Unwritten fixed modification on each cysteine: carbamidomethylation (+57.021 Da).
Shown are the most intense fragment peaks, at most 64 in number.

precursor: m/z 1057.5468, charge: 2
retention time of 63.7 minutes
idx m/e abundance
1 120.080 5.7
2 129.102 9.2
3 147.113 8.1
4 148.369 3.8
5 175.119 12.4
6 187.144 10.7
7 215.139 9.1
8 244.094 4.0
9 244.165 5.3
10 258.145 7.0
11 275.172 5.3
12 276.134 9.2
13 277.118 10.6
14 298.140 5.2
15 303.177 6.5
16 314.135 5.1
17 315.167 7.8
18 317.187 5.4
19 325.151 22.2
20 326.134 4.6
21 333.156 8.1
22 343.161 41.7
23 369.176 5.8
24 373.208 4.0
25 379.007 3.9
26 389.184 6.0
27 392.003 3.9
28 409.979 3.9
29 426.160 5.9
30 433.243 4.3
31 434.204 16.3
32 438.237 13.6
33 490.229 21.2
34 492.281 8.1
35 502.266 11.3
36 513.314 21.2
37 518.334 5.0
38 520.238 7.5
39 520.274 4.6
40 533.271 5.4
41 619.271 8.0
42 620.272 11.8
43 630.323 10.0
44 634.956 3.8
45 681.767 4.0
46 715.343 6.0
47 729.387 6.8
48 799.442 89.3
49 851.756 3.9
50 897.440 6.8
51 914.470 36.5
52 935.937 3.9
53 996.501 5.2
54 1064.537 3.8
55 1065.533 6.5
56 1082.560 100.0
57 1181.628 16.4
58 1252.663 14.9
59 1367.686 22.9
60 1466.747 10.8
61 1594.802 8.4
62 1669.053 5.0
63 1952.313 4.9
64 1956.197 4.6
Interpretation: TITGFQVDAVPAN[+0.9840]GQTPIQR (0.99)
Intensity explained: 69%
Bonds covered: 13 of 19
Observed mass: 2113.079 Da
Order taken from the database: T1-I2, T3-G4, P11-A12, G14-T16, P17-I18
Labelled peaks:
175.119: y1
303.177: y2
513.314: y4
799.442: y7
914.470: y8
1082.560: y10
1181.628: y11
1252.663: y12
1367.686: y13
1466.747: y14
215.139: b2
373.208: b4
520.274: b5
897.440: y8-NH3
1065.533: y10-NH3
533.271: y10-NH3++
502.266: b5-H2O
630.323: b6-H2O
729.387: b7-H2O
187.144: a2
492.281: a5
244.094: int. AN[+0.9840]G
276.134: int. FQ
333.156: int. GFQ
343.161: int. QVD
434.204: int. TGFQ
490.229: int. FQVD
120.080: immonium F

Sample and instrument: Organism(s): Homo sapiens. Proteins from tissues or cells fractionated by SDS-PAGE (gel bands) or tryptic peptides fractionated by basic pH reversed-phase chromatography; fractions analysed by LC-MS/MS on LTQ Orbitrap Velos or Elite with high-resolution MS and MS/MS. Spectra were acquired by HCD fragmentation.